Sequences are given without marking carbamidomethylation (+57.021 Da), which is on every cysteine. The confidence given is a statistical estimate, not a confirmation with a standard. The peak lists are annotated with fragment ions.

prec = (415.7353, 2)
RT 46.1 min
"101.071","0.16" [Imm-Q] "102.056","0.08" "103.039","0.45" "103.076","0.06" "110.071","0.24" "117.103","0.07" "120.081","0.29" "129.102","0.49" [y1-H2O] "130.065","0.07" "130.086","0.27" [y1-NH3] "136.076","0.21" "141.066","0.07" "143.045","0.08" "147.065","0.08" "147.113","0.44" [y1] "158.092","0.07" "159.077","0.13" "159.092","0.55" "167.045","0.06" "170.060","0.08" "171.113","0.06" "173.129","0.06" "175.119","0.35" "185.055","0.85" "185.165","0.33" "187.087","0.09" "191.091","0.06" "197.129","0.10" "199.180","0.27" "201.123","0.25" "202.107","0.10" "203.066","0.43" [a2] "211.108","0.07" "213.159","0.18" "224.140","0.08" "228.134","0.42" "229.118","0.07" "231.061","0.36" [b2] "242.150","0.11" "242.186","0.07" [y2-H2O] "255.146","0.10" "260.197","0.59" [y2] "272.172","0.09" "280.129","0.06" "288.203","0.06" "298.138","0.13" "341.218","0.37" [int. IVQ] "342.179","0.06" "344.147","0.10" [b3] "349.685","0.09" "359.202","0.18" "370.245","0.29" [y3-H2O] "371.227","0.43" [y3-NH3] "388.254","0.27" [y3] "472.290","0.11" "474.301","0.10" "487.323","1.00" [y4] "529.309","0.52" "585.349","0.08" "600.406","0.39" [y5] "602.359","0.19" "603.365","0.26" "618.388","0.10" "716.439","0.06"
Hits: {"DDIVQLK": "near certain"}
Precursor mass error: +1.8 ppm
Explained intensity: 41%
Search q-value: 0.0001
Taxon: Homo sapiens
Observed mass: 829.456 Da
Residues the ladder does not order: none

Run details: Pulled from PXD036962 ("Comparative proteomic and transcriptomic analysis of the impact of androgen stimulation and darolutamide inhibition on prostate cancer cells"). The sample was taken from Homo sapiens. The sample was digested using trypsin. MS2 spectra: HCD, acquired on Q Exactive Plus.